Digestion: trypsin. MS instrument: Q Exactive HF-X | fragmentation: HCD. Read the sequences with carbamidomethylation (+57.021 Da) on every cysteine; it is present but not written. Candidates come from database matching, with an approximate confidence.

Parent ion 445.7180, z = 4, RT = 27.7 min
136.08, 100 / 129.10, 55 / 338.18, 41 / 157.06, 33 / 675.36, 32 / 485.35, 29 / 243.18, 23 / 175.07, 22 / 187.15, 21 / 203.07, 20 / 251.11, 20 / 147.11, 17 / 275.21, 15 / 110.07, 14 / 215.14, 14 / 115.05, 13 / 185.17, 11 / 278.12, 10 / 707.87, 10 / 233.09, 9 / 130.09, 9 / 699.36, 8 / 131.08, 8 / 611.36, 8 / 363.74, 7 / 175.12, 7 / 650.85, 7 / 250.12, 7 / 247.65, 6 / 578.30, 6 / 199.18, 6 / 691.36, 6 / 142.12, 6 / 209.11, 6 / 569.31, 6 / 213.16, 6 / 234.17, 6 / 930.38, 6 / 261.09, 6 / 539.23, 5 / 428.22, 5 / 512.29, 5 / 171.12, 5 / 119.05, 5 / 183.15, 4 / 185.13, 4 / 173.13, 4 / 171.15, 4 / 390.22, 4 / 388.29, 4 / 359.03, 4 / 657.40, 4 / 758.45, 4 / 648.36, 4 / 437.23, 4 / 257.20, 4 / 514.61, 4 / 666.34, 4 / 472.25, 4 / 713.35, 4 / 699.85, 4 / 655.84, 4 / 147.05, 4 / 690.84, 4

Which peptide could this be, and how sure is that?
SDYNYNHQTGDPIKK 0.99

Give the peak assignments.
immonium H 110.07; y(1)-H2O 129.10; y(1)-NH3 130.09; immonium Y 136.08; y(1) 147.11; a(2) 175.07; b(2) 203.07; y(4)^2 243.18; y(2)-H2O 257.20; y(2) 275.21; y(3) 388.29; y(12)^3 472.25; y(4) 485.35; y(9)^2 512.29; y(10)^2 569.31; y(11)^2 650.85; y(6) 657.40; y(12)-NH3^2 699.36; y(12)^2 707.87; y(7) 758.45

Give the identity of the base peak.
The ion at m/z 136.08 is immonium Y, corresponding to the immonium ion of tyrosine.

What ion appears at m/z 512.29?
The signal at m/z 512.29 corresponds to y(9)^2, namely the last 9 residues (HQTGDPIKK), charge 2+.